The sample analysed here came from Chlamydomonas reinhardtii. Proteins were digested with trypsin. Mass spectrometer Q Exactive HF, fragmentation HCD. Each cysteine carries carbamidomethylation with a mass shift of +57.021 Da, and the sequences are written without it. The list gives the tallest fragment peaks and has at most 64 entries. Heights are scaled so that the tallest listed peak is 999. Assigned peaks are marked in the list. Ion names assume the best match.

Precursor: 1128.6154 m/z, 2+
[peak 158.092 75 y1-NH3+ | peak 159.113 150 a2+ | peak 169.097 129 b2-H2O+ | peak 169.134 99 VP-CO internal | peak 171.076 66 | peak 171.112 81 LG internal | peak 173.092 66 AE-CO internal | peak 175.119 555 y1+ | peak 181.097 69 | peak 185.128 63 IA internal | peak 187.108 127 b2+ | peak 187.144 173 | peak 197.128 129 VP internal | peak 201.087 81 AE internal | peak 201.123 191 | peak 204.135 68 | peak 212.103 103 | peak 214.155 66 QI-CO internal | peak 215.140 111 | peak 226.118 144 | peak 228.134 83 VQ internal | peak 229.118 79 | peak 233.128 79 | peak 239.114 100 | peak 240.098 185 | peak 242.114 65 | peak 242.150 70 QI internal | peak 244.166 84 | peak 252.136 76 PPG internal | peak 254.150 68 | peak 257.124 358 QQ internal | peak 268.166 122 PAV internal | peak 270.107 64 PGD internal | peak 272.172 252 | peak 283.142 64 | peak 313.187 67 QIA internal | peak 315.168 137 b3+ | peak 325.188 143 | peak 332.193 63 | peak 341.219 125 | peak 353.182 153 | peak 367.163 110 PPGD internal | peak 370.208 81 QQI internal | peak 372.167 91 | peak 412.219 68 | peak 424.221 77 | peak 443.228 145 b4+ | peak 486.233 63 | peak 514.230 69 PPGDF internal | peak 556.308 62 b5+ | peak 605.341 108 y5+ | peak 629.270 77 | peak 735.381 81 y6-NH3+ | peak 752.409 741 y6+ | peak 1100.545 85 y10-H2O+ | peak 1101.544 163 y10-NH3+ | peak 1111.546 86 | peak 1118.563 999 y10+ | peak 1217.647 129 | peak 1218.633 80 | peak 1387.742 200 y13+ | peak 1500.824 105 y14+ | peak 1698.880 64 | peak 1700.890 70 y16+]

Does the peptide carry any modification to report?
Negative.

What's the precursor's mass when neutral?
2255.216 Da = 2 × (m/z − 1.00728).

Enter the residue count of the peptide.
The peptide has 21 residues.

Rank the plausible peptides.
SVQQIAELGLVPPGDFPAVYR
Match confidence: 0.99
Other possibilities: n/a

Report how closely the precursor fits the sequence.
From the calculated m/z, 1128.6048, an error of +9.4 ppm follows.

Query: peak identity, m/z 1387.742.
m/z 1387.742, ion y13+, the last 13 residues (GLVPPGDFPAVYR), charge 1+.

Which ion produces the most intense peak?
m/z 1118.563: y10+, the last 10 residues (PPGDFPAVYR), charge 1+.

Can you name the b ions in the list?
b2, b3, b4 and b5.